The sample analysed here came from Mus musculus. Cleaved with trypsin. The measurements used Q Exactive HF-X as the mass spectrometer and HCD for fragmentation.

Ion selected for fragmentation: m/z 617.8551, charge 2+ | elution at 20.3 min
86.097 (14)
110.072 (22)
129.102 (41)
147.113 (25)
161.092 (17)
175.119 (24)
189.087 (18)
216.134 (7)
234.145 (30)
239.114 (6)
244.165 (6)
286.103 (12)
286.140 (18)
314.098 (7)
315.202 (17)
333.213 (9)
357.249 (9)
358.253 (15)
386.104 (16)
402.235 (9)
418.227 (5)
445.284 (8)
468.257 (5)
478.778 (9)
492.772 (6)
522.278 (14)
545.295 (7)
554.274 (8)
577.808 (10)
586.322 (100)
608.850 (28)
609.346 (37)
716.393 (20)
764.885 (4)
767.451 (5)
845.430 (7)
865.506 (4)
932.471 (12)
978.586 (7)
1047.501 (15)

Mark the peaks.
147.113 [y1 +K]; 234.145 [y2 +S]; 468.257 [y4 +PH]; 865.506 [y7 +LRQ]; 978.586 [y8 +L]; 767.451 [b6]; 129.102 [y1-H2O]; 216.134 [y2-H2O]; 239.114 [b2-H2O]; 492.772 [b8-NH3(2+)]; 608.850 [parent-H2O(2+)]; 609.346 [parent-NH3(2+)]; 86.097 [imm L/I]; 110.072 [imm H]

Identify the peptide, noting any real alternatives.
QQLLRQPHSK [99%]

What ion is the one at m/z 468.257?
At m/z 468.257: y4, corresponding to the last 4 residues (PHSK), charge 1+.